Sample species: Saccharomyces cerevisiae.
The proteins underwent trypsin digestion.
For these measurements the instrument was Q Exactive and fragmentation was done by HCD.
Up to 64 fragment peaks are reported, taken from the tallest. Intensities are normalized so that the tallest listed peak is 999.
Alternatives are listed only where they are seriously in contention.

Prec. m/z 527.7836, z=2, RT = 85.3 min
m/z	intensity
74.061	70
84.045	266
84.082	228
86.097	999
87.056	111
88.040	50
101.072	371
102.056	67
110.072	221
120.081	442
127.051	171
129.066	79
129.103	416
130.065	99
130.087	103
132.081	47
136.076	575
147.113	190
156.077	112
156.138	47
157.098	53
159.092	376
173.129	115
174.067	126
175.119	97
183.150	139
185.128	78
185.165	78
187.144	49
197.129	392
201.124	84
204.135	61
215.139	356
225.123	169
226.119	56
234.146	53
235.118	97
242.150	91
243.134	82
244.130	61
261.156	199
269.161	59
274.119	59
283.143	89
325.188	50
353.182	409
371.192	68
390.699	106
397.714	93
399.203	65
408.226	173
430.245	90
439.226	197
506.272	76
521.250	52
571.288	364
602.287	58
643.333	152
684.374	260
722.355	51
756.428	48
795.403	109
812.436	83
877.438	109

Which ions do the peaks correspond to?
y1 +K 147.113, y2 +N 261.156, y3 +F 408.226, y4 +Y 571.288, y5 +I 684.374, y6 +Q 812.436, b2 +EL 243.134, b3 +Q 371.192, y1-18 129.103, y1-17 130.087, y2-17 244.130, y6-17 795.403, b2-18 225.123, b3-18 353.182, a1 102.056, a2 215.139, LQ internal 242.150, imm E-18 84.045, imm K-17 84.082, imm L/I 86.097, imm N 87.056, imm Q 101.072, imm F 120.081, imm Y 136.076

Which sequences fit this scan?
{"ELQIYFNK": "99%"}

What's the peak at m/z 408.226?
m/z 408.226 is labelled y3, which refers to the last 3 residues (FNK), charge 1+.

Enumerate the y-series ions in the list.
y1, y2, y3, y4, y5 and y6.

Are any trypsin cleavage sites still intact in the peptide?
None were missed.

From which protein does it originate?
SAGA complex/transcription factor TFIID complex subunit TAF6 (TAF6, P53040), residues 222 to 229.